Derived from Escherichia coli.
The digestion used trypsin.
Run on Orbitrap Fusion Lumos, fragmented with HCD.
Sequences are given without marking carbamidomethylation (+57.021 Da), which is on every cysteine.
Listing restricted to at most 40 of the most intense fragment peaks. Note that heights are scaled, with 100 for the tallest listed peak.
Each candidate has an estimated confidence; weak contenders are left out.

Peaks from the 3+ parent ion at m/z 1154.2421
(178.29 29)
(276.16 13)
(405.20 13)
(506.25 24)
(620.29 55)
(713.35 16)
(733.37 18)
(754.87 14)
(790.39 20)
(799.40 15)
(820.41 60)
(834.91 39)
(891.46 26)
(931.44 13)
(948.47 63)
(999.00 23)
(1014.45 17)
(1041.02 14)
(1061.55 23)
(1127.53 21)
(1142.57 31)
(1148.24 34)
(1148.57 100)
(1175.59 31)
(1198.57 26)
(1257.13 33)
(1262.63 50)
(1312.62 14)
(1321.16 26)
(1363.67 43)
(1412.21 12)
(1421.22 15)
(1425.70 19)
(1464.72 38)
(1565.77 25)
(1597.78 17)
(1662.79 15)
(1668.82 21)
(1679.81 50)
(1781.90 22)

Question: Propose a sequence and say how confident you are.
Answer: VEMFNHQGALANLTAAINTTTSNIQSLNTEEK
Reliability: 0.99
Could also be: n/a

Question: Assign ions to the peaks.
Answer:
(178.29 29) [?]
(276.16 13) [y2]
(405.20 13) [y3]
(506.25 24) [y4]
(620.29 55) [y5]
(713.35 16) [b13^2]
(733.37 18) [y6]
(754.87 14) [b14-H2O^2]
(790.39 20) [b15-H2O^2]
(799.40 15) [b15^2]
(820.41 60) [y7]
(834.91 39) [b16^2]
(891.46 26) [b17^2]
(931.44 13) [y8-NH3]
(948.47 63) [y8]
(999.00 23) [b19^2]
(1014.45 17) [b9]
(1041.02 14) [b20-NH3^2]
(1061.55 23) [y9]
(1127.53 21) [b10]
(1142.57 31) [?]
(1148.24 34) [precursor-H2O^3]
(1148.57 100) [precursor-NH3^3]
(1175.59 31) [y10]
(1198.57 26) [b11]
(1257.13 33) [b24^2]
(1262.63 50) [y11]
(1312.62 14) [b12]
(1321.16 26) [b25^2]
(1363.67 43) [y12]
(1412.21 12) [b27-H2O^2]
(1421.22 15) [b27^2]
(1425.70 19) [b13]
(1464.72 38) [y13]
(1565.77 25) [y14]
(1597.78 17) [b15]
(1662.79 15) [y15-NH3]
(1668.82 21) [b16]
(1679.81 50) [y15]
(1781.90 22) [b17]

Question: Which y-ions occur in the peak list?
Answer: y2, y3, y4, y5, y6, y7, y8, y9, y10, y11, y12, y13, y14 and y15.